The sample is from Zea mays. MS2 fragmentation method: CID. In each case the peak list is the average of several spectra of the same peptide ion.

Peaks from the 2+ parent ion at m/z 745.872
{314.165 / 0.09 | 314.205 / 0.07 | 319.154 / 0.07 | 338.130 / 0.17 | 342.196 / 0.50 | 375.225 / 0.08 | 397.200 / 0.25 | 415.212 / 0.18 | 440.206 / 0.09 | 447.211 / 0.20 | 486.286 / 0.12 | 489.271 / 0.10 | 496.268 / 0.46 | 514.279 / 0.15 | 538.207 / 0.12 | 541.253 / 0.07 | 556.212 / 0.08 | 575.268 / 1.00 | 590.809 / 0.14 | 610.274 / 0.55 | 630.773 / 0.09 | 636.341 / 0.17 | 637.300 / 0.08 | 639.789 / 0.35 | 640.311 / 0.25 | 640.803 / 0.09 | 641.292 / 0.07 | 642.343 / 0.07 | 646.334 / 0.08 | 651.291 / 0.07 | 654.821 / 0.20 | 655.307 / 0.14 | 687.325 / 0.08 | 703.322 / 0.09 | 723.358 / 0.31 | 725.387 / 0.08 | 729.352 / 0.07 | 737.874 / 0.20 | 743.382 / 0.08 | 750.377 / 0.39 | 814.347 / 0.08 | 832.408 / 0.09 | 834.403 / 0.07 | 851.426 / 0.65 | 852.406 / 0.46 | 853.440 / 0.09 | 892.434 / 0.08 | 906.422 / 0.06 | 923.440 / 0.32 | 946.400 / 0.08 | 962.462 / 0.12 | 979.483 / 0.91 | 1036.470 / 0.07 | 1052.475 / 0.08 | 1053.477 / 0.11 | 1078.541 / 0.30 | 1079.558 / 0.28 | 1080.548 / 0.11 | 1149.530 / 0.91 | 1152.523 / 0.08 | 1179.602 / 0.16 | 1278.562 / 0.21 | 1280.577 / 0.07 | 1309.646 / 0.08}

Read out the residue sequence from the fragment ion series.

For the precursor at m/z 745.872 in charge state 2+, the neutral mass is 1489.729 Da.

From the C-terminus, the y series, with water plus one proton (19.018) as its origin:
y? 319.154: +300.136 = a gap that fits H + Y, or N + W (order open)
y? 447.211: +128.057 = Q
y? 610.274: +163.063 = Y
y? 723.358: +113.084 = L/I
y? 852.406: +129.048 = E
y? 923.440: +71.034 = A
y? 1052.475: +129.035 = E
y? 1149.530: +97.055 = P
y? 1278.562: +129.032 = E
Gap from the last y ion to MH+: 212.17 = residues left unassigned

Result: {212.17}EPEAELYQ{300.136}, incomplete where a mass is shown. Each L may be isoleucine.

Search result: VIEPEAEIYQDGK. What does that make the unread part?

Gap 212.17 -> VI (212.152)
Gap 300.136 -> DGK (300.143)
The whole peptide comes to 1489.730 Da, against 1489.729 measured.

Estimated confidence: firm, 99%
Explained peaks: [(319.154, "y3"), (447.211, "y4"), (610.274, "y5"), (723.358, "y6"), (852.406, "y7"), (923.440, "y8"), (1052.475, "y9"), (1149.530, "y10"), (575.268, "y10(2+)"), (1278.562, "y11"), (639.789, "y11(2+)"), (342.196, "b3"), (834.403, "y7-18"), (906.422, "y8-17"), (630.773, "y11-18(2+)"), (687.325, "y12-18(2+)"), (314.205, "a3"), (314.165, "AEI internal"), (703.322, "PEAEIY internal")]